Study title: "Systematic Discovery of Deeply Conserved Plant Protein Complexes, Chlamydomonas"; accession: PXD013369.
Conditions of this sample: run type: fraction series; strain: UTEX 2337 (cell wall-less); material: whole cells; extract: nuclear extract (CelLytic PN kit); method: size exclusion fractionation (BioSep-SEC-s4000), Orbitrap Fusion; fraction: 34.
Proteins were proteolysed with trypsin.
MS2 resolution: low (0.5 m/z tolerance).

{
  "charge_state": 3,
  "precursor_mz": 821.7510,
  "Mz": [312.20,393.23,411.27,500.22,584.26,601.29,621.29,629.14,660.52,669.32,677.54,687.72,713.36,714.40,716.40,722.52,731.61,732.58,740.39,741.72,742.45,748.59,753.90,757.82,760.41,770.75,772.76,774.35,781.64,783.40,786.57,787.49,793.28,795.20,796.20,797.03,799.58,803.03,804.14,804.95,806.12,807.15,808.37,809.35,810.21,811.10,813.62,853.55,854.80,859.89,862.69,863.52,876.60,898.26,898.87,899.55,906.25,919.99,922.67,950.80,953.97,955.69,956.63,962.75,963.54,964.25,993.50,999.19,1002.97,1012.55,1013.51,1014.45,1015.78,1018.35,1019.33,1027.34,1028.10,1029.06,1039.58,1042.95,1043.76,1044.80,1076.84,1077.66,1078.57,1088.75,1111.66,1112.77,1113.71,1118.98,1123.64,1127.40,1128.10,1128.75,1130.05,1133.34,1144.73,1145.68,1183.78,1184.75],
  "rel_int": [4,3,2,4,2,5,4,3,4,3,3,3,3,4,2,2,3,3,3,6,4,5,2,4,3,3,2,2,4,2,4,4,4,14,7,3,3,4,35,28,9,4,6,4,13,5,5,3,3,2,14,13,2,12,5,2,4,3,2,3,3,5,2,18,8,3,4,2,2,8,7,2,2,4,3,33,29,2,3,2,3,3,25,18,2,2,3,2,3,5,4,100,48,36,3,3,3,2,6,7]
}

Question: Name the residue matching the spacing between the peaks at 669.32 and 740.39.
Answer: The gap is 71.07, which matches alanine (A), residue mass 71.04.

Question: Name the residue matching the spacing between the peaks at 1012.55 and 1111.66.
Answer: A residue mass of 99.07, that of valine (V), matches the observed gap of 99.11.

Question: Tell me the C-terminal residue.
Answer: The residue is arginine (R).

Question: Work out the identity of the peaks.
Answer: y4 at 584.26, y8 at 1012.55, y9 at 1111.66, y15 2+ at 862.69, y16 2+ at 898.26, y17 2+ at 962.75, y18 2+ at 1027.34, y19 2+ at 1076.84, y20 2+ at 1127.40, b3 at 312.20, b4 at 411.27, b6 at 669.32, b7 at 740.39, b10 at 1039.58, y8 iso1 at 1013.51, y9 iso1 at 1112.77

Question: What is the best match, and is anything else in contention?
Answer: PITVEEAIDALEAVGHSFYVFR [0.99]